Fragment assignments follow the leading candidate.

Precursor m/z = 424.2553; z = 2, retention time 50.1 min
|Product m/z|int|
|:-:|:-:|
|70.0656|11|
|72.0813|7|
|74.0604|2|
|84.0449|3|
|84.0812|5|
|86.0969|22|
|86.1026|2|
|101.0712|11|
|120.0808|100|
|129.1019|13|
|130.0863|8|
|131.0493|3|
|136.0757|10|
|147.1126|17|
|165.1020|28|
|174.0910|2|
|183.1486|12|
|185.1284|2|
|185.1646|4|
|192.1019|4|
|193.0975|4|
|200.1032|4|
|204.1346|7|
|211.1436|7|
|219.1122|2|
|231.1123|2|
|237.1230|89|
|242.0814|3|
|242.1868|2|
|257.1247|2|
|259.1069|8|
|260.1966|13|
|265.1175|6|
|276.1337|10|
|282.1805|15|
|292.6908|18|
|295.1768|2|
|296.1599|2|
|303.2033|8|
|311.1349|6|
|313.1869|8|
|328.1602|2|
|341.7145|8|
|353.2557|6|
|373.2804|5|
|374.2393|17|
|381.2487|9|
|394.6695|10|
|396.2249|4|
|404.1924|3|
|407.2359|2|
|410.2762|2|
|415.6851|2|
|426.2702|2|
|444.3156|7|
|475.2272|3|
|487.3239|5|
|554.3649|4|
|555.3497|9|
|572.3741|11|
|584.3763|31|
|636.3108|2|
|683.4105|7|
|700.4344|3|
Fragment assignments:
ion	m/z
imm Q-NH3	84.0449
imm K-NH3	84.0812
imm L/I	86.0969
imm Q	101.0712
imm F	120.0808
y1-H2O	129.1019
y1-NH3	130.0863
y1	147.1126
y2-H2O	242.1868
b2-NH3	259.1069
y2	260.1966
b2	276.1337
internal QAI	313.1869
internal QQA	328.1602
y3	373.2804
b3	404.1924
internal QAIL	426.2702
y4	444.3156
b4	475.2272
y5-NH3	555.3497
y5	572.3741
y6-NH3	683.4105
y6	700.4344
Assignment: FQQAILK (99%)
Calculated monoisotopic mass: 846.4963 Da
Mass error: -0.3 ppm
Share of listed intensity explained: 43%
Bond coverage: 6 of 6
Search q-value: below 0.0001
Neutral mass: 846.496 Da
Further peaks fit a co-eluting peptide: TYPIAVGK, 2+, precursor 424.75. Ions: y2 204.1346, b2 265.1175, y3 303.2033, y4 374.2393, y5 487.3239, y6 584.3763

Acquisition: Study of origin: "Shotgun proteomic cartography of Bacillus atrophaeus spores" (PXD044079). This one is from Bacillus atrophaeus ATCC 9372. Spore proteins briefly migrated on SDS-PAGE, excised as a single band, trypsin digested, and analysed by LC-MS/MS on a Q Exactive HF. Sample details: strain: ATCC 9372; material: spores; extract: SDS-PAGE single band, trypsin digest. Protease for the digest: trypsin. MS used: Q Exactive HF.